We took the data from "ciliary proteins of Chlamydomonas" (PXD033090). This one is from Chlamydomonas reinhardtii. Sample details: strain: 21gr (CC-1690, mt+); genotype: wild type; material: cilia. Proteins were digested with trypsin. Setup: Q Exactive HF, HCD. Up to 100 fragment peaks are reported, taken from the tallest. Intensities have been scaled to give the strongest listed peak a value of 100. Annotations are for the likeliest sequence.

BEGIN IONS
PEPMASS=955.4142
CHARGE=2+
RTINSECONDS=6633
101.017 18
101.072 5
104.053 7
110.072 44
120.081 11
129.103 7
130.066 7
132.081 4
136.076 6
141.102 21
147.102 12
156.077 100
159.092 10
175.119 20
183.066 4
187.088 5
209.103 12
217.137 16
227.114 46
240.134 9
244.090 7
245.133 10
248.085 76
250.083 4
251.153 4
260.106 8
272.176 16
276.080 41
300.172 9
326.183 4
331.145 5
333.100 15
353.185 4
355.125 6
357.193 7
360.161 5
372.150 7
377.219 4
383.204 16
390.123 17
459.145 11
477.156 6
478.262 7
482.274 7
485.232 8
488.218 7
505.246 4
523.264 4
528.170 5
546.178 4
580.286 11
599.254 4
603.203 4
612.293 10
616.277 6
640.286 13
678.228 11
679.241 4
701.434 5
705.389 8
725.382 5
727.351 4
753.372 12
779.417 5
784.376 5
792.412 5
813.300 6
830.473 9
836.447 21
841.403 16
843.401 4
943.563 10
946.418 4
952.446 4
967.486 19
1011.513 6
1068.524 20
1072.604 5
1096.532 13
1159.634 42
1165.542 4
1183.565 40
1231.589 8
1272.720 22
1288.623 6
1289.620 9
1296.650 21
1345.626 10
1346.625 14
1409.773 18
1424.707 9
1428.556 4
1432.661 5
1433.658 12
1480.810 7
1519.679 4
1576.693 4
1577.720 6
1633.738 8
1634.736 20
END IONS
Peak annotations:
156.077,y1+
227.114,y2+
326.183,y3+
383.204,y4+
482.274,y5+
792.412,y7+
952.446,y8+
300.172,b2+
357.193,b3+
1428.556,b11+
209.103,y2-H2O+
272.176,a2+
946.418,precursor-H2O++
110.072,Imm-H
120.081,Imm-F
136.076,Imm-Y
159.092,Imm-W
Candidate sequences:
  LWGYDEGHC(+57.02)YFVGVAH | fairly high, 90%
Calculated monoisotopic mass: 1908.8254 Da
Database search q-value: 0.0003
Termini: one end was not made by the enzyme